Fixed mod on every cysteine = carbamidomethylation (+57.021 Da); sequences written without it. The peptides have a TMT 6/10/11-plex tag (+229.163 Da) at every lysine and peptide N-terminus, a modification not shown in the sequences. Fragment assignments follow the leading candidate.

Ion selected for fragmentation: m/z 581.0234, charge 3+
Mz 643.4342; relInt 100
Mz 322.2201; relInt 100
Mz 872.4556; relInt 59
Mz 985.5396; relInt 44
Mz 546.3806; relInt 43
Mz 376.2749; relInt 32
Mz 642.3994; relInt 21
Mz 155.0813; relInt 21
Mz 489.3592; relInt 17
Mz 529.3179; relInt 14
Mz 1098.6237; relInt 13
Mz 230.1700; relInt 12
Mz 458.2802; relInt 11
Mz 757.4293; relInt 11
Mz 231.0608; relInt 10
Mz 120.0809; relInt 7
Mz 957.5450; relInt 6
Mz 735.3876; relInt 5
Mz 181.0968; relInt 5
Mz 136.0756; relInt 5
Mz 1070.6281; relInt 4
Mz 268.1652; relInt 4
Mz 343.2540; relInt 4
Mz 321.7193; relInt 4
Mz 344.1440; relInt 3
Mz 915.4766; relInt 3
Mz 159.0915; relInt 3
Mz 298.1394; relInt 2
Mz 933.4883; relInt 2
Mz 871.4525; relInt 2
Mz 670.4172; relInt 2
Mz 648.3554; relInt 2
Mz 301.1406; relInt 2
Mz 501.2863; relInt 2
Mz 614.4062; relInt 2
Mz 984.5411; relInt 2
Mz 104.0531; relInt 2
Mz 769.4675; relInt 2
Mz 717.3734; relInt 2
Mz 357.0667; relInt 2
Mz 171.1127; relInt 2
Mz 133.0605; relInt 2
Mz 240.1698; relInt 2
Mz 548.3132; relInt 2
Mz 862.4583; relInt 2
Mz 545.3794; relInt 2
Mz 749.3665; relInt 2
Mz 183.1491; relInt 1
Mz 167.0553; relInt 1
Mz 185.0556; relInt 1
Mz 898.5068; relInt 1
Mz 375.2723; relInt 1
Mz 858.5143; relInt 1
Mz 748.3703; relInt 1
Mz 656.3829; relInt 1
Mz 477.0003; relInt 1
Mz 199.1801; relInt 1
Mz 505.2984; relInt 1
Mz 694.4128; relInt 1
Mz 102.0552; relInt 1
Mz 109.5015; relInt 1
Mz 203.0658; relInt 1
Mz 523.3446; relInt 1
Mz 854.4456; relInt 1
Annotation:
mz,ion
376.27,y(1)
489.36,y(2)
546.38,y(3)
643.43,y(4)
322.22,y(4)²⁺
343.25,b(1)
458.28,b(2)
529.32,b(3)
642.40,b(4)
757.43,b(5)
872.46,b(6)
985.54,b(7)
1098.62,b(8)
854.45,b(6)-H2O
614.41,a(4)
957.55,a(7)
1070.63,a(8)
155.08,PG internal
171.11,GL internal
203.07,N[Deamidated]D-CO internal
231.06,N[Deamidated]D internal
268.17,IPG internal
344.14,IN[Deamidated]D internal
230.17,tag ion
Candidate: LDAIN[Deamidated]DLIPGLK
Confidence: 99%
Also possible: nothing close
Modifications: deamidation on N5; Mass error: +2.6 ppm; Share of listed intensity explained: 86%; Bonds covered: 11 of 11; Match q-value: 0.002; Protein's organism: Oceanidesulfovibrio marinus; Neutral mass: 1740.048 Da

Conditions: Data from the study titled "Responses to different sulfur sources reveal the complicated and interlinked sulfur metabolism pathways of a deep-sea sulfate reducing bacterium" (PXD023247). The sample material stems from Oceanidesulfovibrio marinus. Experimental condition: run type: fraction series; strain: CS1; material: cells. Proteins were subjected to digestion with trypsin. How were the spectra acquired? On Q Exactive Plus, using HCD.